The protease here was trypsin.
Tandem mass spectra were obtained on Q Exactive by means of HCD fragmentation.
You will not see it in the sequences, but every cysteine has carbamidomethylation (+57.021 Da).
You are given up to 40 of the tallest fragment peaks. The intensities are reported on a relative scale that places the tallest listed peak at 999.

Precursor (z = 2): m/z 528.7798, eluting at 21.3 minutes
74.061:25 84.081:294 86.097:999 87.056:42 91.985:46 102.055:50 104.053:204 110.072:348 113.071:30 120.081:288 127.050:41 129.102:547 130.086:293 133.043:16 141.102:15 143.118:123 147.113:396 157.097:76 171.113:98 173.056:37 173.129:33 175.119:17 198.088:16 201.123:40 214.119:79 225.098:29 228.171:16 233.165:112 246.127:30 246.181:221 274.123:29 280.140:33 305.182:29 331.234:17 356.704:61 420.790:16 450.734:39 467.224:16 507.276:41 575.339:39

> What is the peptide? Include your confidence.
(+43.01)-LGMHSIEVK (0.90)

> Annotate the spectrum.
84.081,imm. K-NH3
86.097,imm. L/I
102.055,imm. E
104.053,imm. M
110.072,imm. H
129.102,a1+
130.086,y1-NH3+
147.113,y1+
157.097,b1+
173.129,internal-SI-CO
201.123,internal-SI
214.119,b2+
225.098,internal-HS
228.171,y2-H2O+
246.181,y2+
356.704,y6++
450.734,y8++
467.224,internal-HSIE
575.339,y5+

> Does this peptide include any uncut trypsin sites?
Missed cleavages: none.

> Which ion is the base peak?
m/z 86.097 is identified as imm. L/I, representing the immonium ion of leucine or isoleucine.

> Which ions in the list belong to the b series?
b1 and b2.